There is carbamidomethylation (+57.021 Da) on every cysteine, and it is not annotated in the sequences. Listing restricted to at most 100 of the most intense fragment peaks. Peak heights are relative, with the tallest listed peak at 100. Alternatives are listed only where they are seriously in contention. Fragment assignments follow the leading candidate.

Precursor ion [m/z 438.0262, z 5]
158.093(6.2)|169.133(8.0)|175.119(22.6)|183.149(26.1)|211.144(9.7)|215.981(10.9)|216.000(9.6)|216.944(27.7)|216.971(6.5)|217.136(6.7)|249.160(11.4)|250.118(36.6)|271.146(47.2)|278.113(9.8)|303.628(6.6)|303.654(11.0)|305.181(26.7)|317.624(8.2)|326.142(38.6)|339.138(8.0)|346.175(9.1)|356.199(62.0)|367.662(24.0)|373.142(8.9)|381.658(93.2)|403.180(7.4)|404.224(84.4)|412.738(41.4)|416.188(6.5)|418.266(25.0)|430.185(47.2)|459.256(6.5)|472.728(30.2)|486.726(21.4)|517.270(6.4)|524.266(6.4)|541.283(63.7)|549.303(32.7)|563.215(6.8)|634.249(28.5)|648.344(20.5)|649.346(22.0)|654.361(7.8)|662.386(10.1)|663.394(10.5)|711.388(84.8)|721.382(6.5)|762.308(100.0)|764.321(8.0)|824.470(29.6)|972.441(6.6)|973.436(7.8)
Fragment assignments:
175.119: y1
404.224: y4
541.283: y5
271.146: y5++
654.361: y6
711.388: y7
356.199: y7++
824.470: y8
412.738: y8++
403.180: b4
563.215: b5
634.249: b6
317.624: b6++
762.308: b7
381.658: b7++
430.185: b8++
972.441: b9
486.726: b9++
158.093: y1-NH3
373.142: b7-NH3++
183.149: int(PL-CO)
211.144: int(PL)
250.118: int(NY-CO)
278.113: int(NY)
973.436: b9 isotope
Sequences that fit:
1. AGHHCAQPLINYLGLHSAAR: 0.99
Modifications: only the fixed ones
Molecular formula: C95H148N32O26S
Precursor error: -0.8 ppm
Intensity explained: 69%
Backbone bonds with an ion: 12 of 19
Organism: Streptococcus mutans
Further peaks fit a co-eluting peptide: NSHVPIIMLSAK/3 at m/z 437.25, with y3 305.181, b3 339.138, y4 418.266, y5 549.303, b6 648.344, y6 662.386

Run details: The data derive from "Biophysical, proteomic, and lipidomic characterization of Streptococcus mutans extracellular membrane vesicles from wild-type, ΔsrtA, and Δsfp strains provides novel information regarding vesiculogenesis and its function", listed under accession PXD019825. Species sampled: Streptococcus mutans serotype C. Digestion of the proteins employed trypsin. The experiment used Q Exactive HF as its mass spectrometer.